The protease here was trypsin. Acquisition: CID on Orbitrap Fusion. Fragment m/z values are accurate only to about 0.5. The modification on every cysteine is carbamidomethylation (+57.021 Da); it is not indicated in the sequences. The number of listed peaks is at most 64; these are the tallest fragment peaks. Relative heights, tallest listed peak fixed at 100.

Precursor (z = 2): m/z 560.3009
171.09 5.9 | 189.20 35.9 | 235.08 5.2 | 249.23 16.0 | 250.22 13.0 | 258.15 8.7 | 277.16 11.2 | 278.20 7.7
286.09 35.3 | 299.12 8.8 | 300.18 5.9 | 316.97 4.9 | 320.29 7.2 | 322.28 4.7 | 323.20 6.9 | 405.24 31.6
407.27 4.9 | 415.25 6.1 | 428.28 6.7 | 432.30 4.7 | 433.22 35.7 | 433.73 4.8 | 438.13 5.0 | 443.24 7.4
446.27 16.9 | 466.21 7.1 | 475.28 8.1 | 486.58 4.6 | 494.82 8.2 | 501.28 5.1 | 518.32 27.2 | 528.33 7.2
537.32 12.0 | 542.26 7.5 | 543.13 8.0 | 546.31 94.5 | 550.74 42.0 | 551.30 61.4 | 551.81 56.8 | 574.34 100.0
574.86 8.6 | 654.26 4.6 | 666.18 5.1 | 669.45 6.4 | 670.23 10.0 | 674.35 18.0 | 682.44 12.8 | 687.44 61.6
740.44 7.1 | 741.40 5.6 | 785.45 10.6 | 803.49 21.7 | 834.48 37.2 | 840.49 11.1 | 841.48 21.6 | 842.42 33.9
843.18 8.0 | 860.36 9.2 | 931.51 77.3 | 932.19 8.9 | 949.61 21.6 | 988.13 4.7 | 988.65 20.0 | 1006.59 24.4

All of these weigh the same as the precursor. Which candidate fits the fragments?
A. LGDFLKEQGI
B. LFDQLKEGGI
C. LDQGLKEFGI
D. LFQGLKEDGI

A, peptide LGDFLKEQGI.

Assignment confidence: near certain, 99%
Fragment matches:
189.20	y2
258.15	a3
286.09	b3
299.12	y3-H2O
405.24	a4
415.25	b4-H2O
428.28	y4-H2O
433.22	b4
446.27	y4
475.28	y8²⁺
494.82	b9²⁺ or y9-H2O²⁺
518.32	a5
528.33	b5-H2O
546.31	b5
551.30	p-H2O²⁺
574.34	y5
669.45	y6-H2O
674.35	b6
687.44	y6
785.45	b7-H2O
803.49	b7
834.48	y7
931.51	b8
949.61	y8
1006.59	y9